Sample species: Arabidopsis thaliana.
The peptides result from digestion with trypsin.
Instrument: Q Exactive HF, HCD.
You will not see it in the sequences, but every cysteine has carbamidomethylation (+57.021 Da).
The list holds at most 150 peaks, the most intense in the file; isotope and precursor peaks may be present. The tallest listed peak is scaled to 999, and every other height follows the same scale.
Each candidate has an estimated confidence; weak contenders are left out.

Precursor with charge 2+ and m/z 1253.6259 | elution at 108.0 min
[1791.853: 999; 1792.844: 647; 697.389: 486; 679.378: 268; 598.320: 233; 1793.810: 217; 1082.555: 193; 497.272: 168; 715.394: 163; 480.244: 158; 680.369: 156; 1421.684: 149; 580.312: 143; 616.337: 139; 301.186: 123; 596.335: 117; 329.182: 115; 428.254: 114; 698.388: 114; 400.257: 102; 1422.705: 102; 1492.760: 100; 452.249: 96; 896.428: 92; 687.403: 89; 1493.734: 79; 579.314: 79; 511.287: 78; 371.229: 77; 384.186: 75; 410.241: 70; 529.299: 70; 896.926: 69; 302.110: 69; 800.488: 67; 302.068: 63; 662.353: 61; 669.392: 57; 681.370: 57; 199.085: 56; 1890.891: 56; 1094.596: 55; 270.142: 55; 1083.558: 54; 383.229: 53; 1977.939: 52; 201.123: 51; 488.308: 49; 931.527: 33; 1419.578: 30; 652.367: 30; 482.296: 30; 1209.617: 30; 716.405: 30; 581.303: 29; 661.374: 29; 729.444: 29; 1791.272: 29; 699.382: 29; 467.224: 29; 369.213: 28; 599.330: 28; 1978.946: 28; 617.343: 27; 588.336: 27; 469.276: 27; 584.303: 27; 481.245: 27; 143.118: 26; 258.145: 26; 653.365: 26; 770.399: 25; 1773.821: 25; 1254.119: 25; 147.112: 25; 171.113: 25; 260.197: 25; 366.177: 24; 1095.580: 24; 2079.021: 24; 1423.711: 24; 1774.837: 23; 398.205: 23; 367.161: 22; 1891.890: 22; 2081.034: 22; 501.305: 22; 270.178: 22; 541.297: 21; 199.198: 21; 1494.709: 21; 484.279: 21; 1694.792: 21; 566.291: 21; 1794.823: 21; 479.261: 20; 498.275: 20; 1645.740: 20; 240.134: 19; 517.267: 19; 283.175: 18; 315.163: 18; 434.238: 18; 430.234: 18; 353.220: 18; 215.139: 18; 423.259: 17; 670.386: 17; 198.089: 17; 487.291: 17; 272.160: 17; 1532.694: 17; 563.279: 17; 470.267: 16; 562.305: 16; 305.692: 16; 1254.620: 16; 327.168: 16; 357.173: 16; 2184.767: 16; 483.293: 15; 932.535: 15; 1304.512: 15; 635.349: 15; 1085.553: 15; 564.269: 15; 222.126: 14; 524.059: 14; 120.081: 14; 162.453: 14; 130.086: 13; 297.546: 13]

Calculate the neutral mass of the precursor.
2505.237 Da, where the mass equals 2 times (m/z − 1.00728).

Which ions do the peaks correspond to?
y1-NH3 (130.086) | int GI-CO (143.118) | y1 (147.112) | int GI (171.113) | b3-H2O (198.089) | int VT (201.123) | y2 (260.197) | int TGI (272.160) | a4 (301.186) | b4 (329.182) | int TGIV (371.229) | a5 (400.257) | b5-H2O (410.241) | b5 (428.254) | y4 (488.308) | a6 (501.305) | b6-H2O (511.287) | b6 (529.299) | a7 (588.336) | b7-H2O (598.320) | b7 (616.337) | b7 iso1 (617.343) | a8 (687.403) | b8-H2O (697.389) | b8-H2O iso1 (698.388) | b8 (715.394) | b8 iso1 (716.405) | y6 (729.444) | y7 (800.488) | y16^2+ (896.428) | y16^2+ iso1 (896.926) | y8 (931.527) | y8 iso1 (932.535) | b12 (1085.553) | y9 (1094.596) | y10 (1209.617) | y12 (1421.684) | y13 (1492.760) | y15 (1694.792) | y16-H2O (1773.821) | y16-H2O iso1 (1774.837) | y16 (1791.853) | y16 iso1 (1792.844) | b19 (1890.891) | b19 iso1 (1891.890) | y18 (1977.939) | y18 iso1 (1978.946) | y19 (2079.021)

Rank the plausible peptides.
{"GTGIVTSVPSDAPDDYMALQDLIK": "99%"}

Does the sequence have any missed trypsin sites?
No.